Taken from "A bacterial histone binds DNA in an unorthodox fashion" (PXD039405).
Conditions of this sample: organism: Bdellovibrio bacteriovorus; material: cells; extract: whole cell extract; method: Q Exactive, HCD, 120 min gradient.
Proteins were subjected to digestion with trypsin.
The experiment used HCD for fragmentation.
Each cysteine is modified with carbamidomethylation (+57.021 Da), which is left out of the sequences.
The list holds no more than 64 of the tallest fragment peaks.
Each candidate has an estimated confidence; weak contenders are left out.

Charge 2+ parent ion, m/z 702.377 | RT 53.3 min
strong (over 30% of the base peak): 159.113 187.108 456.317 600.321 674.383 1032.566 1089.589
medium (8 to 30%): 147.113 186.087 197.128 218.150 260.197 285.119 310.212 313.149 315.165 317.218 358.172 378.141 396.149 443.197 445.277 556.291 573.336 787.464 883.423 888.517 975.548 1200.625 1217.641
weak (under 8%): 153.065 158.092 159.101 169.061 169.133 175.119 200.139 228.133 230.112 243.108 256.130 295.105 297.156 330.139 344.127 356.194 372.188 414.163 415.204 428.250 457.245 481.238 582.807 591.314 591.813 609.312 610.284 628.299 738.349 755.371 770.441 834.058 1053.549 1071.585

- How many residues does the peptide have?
  The peptide is 14 residues long.

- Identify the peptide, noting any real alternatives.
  {"SVQGGSTITQQVAK": "near certain, 99%"}

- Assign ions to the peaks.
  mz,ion
159.113,a2
674.383,y6
1089.589,y11
600.321,y12-H2O^2
187.108,b2
1032.566,y10
218.150,y2
888.517,y8
1200.625,y12-NH3
787.464,y7
975.548,y9
317.218,y3
147.113,y1
315.165,b3
445.277,y4
186.087,internal-QG
358.172,internal-TQQ
1217.641,y12
573.336,y5
200.139,y2-H2O
372.188,b4
297.156,b3-H2O
230.112,internal-TQ
1071.585,y11-H2O
228.133,internal-VQ
243.108,internal-QGG
770.441,y7-NH3
330.139,internal-QGGS
158.092,internal-QG-CO
428.250,y4-NH3
356.194,internal-QQV

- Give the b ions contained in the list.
  b2, b3 and b4.

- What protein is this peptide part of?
  Penicillin-binding protein 1A (AZI86_05850, A0A150WQI2, Bdellovibrio bacteriovorus), residues 112 to 125 (not unique: other genes encoding it, 3).

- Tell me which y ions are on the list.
  y1, y2, y3, y4, y5, y6, y7, y8, y9, y10, y11 and y12.

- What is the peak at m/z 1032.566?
  The peak at m/z 1032.566 is the ion y10, which here means the last 10 residues (GSTITQQVAK), charge 1+.